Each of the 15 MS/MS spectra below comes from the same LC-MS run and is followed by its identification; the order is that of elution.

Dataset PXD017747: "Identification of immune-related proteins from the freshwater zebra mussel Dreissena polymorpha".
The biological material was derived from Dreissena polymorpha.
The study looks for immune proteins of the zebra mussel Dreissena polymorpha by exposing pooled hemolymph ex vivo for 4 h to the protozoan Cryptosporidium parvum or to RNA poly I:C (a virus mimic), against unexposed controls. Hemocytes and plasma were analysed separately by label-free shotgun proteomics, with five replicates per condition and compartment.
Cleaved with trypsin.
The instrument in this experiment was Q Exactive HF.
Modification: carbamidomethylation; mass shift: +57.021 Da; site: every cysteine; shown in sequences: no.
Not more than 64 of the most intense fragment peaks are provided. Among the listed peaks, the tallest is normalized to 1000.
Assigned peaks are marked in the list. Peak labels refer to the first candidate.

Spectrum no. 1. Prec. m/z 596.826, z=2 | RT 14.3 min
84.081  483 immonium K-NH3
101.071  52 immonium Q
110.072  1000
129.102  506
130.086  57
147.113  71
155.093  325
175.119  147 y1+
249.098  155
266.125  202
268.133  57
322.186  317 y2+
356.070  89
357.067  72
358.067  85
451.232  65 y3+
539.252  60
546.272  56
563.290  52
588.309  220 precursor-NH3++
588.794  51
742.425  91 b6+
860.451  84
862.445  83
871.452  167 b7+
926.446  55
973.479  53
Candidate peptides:
  KTIQRDEFR, 90%

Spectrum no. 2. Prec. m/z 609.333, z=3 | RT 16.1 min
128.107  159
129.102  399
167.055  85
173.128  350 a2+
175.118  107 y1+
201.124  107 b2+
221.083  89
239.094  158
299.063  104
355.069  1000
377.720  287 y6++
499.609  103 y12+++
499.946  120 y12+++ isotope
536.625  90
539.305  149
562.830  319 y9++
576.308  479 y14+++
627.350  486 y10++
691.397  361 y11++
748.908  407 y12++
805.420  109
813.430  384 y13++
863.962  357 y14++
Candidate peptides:
  VTEDKELKEQPTRPR, 99%

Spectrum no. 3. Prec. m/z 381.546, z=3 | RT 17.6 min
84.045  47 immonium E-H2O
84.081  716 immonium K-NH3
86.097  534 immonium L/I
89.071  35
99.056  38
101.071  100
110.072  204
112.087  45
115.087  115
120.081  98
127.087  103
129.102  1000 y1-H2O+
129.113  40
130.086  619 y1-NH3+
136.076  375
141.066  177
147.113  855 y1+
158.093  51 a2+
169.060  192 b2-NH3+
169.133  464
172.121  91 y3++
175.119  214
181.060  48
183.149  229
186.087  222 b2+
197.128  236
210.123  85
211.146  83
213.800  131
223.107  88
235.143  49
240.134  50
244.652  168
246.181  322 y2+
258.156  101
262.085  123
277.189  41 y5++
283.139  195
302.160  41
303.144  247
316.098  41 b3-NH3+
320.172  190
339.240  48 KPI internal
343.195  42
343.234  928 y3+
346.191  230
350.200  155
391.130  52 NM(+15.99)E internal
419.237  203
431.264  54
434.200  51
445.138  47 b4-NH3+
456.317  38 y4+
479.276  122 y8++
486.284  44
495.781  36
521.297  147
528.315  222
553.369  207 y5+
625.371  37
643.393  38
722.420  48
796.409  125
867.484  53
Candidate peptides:
  ANM(+15.99)EKPIPVK, 99%

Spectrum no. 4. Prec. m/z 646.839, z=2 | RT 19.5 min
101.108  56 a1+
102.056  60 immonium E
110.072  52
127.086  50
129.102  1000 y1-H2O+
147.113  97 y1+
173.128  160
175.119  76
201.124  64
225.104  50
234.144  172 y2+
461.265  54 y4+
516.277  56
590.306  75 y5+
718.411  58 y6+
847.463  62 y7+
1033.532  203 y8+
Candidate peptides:
  KMWEKENISK, 99%

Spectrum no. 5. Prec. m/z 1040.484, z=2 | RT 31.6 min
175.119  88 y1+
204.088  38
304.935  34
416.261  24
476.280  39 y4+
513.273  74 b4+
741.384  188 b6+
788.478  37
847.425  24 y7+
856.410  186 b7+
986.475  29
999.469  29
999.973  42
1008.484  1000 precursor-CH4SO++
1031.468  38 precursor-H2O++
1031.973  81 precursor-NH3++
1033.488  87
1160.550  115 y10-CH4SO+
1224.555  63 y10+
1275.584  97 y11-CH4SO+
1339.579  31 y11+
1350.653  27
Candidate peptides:
  IQRDLDDTM(+15.99)EQNETLSR, 90%

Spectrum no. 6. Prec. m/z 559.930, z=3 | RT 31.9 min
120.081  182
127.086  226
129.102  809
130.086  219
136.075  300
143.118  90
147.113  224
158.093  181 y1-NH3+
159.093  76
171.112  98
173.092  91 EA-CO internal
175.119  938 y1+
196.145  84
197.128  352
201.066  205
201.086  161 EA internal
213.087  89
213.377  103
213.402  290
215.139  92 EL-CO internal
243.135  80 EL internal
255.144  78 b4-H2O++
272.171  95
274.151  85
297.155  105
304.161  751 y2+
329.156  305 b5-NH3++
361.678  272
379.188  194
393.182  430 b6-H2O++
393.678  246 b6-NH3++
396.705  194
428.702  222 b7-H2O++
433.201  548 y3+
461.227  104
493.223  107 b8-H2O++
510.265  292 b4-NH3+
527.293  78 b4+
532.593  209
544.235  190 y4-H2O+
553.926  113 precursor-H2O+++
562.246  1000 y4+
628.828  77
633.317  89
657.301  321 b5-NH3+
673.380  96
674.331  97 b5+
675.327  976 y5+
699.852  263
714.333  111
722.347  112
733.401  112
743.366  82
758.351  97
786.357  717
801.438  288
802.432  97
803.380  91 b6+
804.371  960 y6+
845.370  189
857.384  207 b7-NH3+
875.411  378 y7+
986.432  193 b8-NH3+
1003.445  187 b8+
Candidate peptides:
  QLREM(+15.99)EAELEEER, 99%

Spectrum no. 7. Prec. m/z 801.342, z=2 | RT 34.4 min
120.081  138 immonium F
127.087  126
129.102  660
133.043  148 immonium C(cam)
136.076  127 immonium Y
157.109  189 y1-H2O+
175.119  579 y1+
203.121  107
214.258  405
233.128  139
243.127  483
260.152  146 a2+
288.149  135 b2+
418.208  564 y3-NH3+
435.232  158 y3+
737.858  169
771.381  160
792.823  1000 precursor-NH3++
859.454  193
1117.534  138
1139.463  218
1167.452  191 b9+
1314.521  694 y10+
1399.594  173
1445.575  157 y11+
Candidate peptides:
  RMPSNCNFCPYR, 90%

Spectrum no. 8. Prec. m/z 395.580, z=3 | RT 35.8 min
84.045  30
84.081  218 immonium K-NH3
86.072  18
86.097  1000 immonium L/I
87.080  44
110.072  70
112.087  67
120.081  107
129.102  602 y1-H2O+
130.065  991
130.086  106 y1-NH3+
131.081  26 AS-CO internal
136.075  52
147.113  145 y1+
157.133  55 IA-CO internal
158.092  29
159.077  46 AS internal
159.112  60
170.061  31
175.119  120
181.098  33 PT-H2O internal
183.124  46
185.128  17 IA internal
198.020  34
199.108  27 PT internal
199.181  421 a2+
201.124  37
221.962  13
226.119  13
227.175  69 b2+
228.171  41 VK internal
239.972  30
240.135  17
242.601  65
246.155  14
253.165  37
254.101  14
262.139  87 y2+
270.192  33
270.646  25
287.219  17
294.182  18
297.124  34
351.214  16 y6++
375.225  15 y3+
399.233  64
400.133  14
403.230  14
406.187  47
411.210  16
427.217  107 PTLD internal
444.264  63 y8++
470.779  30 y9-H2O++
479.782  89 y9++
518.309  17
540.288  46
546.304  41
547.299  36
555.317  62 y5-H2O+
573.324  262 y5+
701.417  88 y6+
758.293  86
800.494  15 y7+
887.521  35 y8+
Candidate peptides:
  LIASVKPTLDK, 99%

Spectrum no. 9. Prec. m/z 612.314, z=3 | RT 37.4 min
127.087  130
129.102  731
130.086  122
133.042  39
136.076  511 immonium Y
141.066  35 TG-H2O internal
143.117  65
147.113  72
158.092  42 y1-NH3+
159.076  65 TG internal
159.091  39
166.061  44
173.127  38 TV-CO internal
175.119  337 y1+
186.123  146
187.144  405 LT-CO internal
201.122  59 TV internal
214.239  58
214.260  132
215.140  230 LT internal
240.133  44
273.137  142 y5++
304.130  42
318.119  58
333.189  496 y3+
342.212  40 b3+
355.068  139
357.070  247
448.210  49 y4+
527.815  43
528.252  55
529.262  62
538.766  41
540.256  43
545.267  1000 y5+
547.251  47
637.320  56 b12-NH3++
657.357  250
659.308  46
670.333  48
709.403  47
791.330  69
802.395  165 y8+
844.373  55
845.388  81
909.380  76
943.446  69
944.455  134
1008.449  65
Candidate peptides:
  VKNQLTGEYGTVPDTGR, 90%

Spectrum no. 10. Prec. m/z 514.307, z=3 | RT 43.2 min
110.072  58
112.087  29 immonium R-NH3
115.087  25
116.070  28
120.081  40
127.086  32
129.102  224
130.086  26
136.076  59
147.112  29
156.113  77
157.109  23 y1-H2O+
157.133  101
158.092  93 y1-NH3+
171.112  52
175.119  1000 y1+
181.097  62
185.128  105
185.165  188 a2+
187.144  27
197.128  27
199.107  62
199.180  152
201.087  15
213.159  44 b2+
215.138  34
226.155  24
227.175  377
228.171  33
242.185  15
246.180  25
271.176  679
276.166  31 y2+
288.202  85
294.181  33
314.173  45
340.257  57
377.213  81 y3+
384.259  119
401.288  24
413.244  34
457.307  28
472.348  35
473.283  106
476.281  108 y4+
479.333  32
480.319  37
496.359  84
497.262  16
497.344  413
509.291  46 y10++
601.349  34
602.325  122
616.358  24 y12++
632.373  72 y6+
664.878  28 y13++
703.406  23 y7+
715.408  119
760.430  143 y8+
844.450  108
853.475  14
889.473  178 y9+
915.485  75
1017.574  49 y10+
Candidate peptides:
  IVPTLKEGAGVVTTR, 99%
Further peaks fit a co-eluting peptide: LAELEGQLR, 2+, precursor 514.79. Ions: b2+ (185.128) | y2+ (288.202) | b3+ (314.173) | y4+ (473.283) | y5+ (602.325) | y6+ (715.408) | y7+ (844.450) | y8+ (915.485)

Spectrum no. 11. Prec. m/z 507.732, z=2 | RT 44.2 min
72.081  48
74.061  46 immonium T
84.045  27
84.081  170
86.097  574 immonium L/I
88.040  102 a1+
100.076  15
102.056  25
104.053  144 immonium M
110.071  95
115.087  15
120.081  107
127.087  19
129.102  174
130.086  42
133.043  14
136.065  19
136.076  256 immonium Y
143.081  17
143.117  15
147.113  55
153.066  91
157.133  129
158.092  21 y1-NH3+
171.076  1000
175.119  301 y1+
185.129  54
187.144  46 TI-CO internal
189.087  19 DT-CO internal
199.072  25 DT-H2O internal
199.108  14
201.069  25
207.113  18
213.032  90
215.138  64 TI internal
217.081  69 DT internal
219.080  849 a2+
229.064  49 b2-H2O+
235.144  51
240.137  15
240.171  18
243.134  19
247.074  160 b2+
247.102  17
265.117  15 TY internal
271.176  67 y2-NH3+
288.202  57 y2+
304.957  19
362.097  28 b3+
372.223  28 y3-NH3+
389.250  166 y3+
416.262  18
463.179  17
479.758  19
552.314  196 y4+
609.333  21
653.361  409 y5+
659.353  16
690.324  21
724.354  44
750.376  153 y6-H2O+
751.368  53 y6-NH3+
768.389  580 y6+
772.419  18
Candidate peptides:
  DMDTYTIR, 99%

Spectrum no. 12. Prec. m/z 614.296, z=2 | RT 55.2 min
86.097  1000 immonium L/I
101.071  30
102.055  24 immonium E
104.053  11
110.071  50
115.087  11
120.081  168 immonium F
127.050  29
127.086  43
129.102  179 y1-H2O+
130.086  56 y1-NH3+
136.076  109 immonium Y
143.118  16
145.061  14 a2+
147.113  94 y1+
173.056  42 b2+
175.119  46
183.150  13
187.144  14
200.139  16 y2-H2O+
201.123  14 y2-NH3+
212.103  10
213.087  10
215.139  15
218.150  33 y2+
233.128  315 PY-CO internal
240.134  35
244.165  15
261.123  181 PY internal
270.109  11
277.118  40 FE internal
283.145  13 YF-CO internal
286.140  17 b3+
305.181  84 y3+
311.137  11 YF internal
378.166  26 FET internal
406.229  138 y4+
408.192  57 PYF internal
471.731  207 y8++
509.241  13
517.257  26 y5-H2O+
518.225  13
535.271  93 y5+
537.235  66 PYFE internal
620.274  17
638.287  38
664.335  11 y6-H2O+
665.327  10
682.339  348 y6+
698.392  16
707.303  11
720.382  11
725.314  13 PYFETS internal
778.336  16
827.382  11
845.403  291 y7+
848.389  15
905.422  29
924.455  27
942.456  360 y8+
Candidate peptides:
  GDIPYFETSAK, 99%

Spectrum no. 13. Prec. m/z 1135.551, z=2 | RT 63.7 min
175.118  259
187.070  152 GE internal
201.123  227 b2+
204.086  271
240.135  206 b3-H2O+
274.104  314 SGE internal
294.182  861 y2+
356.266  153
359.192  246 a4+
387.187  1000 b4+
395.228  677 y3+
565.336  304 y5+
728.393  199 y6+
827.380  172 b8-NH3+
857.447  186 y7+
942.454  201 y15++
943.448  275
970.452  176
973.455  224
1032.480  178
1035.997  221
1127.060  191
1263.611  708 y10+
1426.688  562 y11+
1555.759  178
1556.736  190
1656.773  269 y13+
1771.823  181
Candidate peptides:
  LSGELNTEYKYDEYGLTFK, 99%

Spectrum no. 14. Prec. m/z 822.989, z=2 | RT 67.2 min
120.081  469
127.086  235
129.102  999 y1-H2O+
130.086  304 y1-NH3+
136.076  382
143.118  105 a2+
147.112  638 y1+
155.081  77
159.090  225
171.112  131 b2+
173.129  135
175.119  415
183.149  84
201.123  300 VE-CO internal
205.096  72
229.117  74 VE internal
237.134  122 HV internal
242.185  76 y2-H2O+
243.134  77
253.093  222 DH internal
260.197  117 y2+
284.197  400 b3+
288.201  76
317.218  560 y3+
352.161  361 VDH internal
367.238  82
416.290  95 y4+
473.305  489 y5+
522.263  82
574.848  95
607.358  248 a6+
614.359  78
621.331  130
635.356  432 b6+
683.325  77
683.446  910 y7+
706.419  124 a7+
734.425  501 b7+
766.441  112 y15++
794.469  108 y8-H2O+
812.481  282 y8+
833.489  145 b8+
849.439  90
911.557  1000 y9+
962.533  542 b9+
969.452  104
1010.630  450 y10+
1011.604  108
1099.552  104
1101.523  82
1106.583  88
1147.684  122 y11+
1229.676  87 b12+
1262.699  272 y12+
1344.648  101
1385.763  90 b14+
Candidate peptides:
  IGLVDHVVEPIGVGIK, 99%

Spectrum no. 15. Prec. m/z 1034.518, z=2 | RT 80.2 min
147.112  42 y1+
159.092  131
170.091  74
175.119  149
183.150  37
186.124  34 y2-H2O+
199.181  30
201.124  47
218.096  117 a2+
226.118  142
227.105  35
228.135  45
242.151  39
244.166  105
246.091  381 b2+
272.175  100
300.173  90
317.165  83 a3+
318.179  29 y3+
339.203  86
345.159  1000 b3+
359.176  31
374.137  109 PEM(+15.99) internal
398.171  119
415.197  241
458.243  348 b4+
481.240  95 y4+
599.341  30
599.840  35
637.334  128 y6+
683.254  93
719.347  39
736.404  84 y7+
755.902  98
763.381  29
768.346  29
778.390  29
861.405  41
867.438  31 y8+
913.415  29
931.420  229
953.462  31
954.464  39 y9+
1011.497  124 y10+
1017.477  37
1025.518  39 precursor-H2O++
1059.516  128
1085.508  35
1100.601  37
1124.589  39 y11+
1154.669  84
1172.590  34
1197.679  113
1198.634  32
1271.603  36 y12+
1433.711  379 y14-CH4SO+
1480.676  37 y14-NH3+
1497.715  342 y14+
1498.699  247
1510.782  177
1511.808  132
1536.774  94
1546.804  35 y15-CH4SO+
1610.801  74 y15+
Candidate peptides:
  NMVIIPEM(+15.99)IGSMVGVYNGK, 99%